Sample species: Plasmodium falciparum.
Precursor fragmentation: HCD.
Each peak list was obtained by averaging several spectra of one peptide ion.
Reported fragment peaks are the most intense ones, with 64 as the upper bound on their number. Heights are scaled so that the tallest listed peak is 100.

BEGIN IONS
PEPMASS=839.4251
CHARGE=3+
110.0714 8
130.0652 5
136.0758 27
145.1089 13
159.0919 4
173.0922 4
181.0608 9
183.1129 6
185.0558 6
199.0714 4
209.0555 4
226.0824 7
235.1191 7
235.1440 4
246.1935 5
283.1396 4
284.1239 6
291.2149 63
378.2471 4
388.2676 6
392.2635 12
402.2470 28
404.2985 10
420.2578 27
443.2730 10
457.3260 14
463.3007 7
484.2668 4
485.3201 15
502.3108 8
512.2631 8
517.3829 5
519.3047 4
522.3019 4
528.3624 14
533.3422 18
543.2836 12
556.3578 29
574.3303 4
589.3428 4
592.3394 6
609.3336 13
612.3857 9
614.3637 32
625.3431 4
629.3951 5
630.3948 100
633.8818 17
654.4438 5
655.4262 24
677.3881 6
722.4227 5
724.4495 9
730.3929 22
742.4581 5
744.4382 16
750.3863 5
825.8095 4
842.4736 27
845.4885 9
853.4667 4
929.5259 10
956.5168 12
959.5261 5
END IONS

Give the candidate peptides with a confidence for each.
(+144.10)-LNIEDINEEVDENTNPLEK(+144.10) [99%]

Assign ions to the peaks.
291.2149: y1 +K(+144.10)
420.2578: y2 +E
533.3422: y3 +L
630.3948: y4 +P
744.4382: y5 +N
845.4885: y6 +T
959.5261: y7 +N
485.3201: b3 +(+144.10)-LNI
614.3637: b4 +E
842.4736: b6 +DI
956.5168: b7 +N
402.2470: y2-H2O
612.3857: y4-H2O
457.3260: a3
145.1089: cleaved tag